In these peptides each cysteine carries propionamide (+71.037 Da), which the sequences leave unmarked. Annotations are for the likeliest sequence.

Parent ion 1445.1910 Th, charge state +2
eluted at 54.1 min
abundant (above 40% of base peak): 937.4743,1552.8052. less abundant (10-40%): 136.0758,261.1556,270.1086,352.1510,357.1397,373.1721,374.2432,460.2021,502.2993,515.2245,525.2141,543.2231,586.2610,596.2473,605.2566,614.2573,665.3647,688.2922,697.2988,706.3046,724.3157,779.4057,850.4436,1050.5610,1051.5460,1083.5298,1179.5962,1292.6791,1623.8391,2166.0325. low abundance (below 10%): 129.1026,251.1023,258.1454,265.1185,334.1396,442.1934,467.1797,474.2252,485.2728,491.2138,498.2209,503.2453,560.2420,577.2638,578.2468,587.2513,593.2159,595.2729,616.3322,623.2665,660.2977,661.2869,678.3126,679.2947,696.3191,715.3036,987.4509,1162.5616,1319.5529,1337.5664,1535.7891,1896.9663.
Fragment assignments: 261.1556 = y2 | 374.2432 = y3 | 502.2993 = y4 | 665.3647 = y5 | 779.4057 = y6 | 850.4436 = y7 | 937.4743 = y8 | 1050.5610 = y9 | 1179.5962 = y10 | 1292.6791 = y11 | 1552.8052 = y13 | 1623.8391 = y14 | 1896.9663 = y16 | 2166.0325 = y19 | 1083.5298 = y19 2+ | 258.1454 = b3 | 373.1721 = b4 | 460.2021 = b5 | 623.2665 = b6 | 724.3157 = b7 | 1337.5664 = b13 | 129.1026 = y1-H2O | 485.2728 = y4-NH3 | 1162.5616 = y10-NH3 | 1535.7891 = y13-NH3 | 442.1934 = b5-H2O | 605.2566 = b6-H2O | 706.3046 = b7-H2O | 1319.5529 = b13-H2O | 595.2729 = a6 | 696.3191 = a7 | 251.1023 = SY internal | 265.1185 = YT internal | 270.1086 = PGD internal | 334.1396 = SYT-H2O internal | 352.1510 = SYT internal | 357.1397 = PGDS internal | 467.1797 = DSYT internal | 543.2231 = PGDSW internal | 614.2573 = PGDSWA internal | 616.3322 = PYLEL internal | 136.0758 = imm. Y
Interpretation: SGLDSYTPGDSWAPYLELSANYQINK (35%); else SGLDSYTPGDSWAPYIELSANYQINK (30%); else SGLDSYTPGDSWAPYLELSANYQLNK (30%)
Mass alone cannot separate the I and L versions.
Observed mass: 2888.367 Da

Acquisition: Protease for the digest: trypsin. MS instrument: Q Exactive.